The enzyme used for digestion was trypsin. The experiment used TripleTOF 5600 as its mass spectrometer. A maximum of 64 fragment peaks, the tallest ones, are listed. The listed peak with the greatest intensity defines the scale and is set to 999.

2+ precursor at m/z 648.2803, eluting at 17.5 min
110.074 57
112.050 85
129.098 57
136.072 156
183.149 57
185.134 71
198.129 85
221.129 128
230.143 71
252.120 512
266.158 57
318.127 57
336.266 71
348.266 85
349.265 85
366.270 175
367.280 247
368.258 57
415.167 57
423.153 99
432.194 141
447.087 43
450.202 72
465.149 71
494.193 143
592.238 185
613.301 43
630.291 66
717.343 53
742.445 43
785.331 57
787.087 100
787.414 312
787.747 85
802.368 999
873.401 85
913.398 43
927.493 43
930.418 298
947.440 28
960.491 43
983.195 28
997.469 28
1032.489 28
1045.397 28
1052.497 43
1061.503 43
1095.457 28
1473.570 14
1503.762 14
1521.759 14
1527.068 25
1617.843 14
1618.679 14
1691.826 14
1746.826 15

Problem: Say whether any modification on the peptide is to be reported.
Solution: Yes, it has carbamidomethylation on C8 and carbamidomethylation on C10.

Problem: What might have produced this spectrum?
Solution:
  DSYGAPLC(cam)PC(cam)R, probability 99%

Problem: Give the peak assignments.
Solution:
ion	m/z
y3 +PC(cam)R	432.194
y4 +C(cam)	592.238
y6 +PL	802.368
y7 +A	873.401
y8 +G	930.418
b4	423.153
b5 +A	494.193
y2-NH3	318.127
y6-NH3	785.331
y8-NH3	913.398

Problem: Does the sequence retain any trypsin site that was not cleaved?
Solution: None present.

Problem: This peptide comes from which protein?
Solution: Ferredoxin-thioredoxin reductase catalytic chain, chloroplastic (FTRC, Q9SJ89), residues 78 to 88; number of other genes with the same peptide: 1.